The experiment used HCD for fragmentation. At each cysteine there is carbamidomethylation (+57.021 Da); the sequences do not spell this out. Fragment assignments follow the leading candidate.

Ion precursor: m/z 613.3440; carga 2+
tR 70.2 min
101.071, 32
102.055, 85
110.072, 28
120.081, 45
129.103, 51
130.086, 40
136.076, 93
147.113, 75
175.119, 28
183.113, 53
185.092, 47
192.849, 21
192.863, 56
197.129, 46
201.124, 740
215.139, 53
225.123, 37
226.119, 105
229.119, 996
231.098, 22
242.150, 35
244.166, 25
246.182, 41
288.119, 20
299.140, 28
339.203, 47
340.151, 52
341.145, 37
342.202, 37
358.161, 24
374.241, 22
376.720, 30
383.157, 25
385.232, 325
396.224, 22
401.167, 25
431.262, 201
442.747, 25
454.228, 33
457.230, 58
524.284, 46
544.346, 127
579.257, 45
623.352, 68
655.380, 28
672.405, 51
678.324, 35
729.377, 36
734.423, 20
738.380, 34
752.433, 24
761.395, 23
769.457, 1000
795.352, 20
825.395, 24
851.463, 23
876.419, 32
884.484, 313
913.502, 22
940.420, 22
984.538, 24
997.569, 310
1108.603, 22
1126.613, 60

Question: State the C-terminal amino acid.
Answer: K = lysine.

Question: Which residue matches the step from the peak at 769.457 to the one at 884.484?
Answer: A difference of 115.027 is observed; it matches aspartate (D), residue mass 115.027.

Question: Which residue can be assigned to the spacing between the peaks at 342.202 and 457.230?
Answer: The spacing of 115.028 matches aspartate (D), whose residue mass is 115.027.

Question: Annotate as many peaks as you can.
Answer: y1 +K at 147.113 | y2 +V at 246.182 | y3 +Q at 374.241 | y4 +G at 431.262 | y5 +I at 544.346 | y6 +Q at 672.405 | y7 +P at 769.457 | y7^2 at 385.232 | y8 +D at 884.484 | y8^2 at 442.747 | y9 +I at 997.569 | y10 +E at 1126.613 | b2 +VE at 229.119 | b3 +I at 342.202 | b4 +D at 457.230 | y1-H2O at 129.103 | y1-NH3 at 130.086 | y6-NH3 at 655.380 | y7-NH3 at 752.433 | y7-NH3^2 at 376.720 | y10-H2O at 1108.603 | a2 at 201.124 | int PQ at 226.119 | int QI at 242.150 | int PQI at 339.203 | int EID-H2O at 340.151 | int DPQ at 341.145 | int EID at 358.161 | int PQIG at 396.224 | int IDPQ at 454.228 | int PQIGQ at 524.284 | int PQIGQV at 623.352 | immonium Q at 101.071 | immonium E at 102.055

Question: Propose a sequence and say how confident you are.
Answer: VEIDPQIGQVK (confidence 0.99)

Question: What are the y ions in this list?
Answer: y1, y2, y3, y4, y5, y6, y7, y8, y9 and y10.

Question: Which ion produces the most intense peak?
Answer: The peak at m/z 769.457 is the ion y7, which here means the last 7 residues (PQIGQVK), charge 1+.

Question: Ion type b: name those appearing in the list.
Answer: b2, b3 and b4.